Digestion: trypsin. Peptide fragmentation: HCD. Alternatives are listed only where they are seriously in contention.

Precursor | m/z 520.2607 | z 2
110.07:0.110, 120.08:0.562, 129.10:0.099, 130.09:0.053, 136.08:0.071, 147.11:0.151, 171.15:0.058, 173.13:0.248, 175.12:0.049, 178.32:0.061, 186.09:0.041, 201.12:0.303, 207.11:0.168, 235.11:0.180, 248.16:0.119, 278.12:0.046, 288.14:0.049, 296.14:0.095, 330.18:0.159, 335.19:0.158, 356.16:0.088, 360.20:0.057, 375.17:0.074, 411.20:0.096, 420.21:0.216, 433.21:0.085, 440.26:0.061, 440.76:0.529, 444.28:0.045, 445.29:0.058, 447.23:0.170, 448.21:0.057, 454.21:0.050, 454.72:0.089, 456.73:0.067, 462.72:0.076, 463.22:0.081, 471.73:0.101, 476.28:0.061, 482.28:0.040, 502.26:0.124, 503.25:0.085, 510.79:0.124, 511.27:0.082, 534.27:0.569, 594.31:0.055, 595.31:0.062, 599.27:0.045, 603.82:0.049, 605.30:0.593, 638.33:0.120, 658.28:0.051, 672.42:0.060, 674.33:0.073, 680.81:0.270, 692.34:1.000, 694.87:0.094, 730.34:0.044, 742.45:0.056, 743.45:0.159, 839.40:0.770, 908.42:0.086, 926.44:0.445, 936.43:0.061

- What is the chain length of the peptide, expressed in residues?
  Residues: 10.

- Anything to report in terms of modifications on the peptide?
  None to report.

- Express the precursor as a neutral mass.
  1038.507 Da. Working: subtract the proton mass 1.00728 from the m/z, then multiply by 2.

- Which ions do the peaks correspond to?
  175.12  y1
360.20  y3
447.23  y4
534.27  y5
605.30  y6
692.34  y7
839.40  y8
420.21  y8^2+
926.44  y9
201.12  b2
674.33  y7-18
411.20  y8-18^2+
908.42  y9-18
454.72  y9-18^2+
330.18  b3-18
173.13  a2
186.09  internal-QG
207.11  internal-SF-28
235.11  internal-SF
120.08  immonium F

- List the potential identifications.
  * LSFSASSQGR (0.99)

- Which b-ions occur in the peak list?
  b2.

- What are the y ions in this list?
  y1, y3, y4, y5, y6, y7, y8 and y9.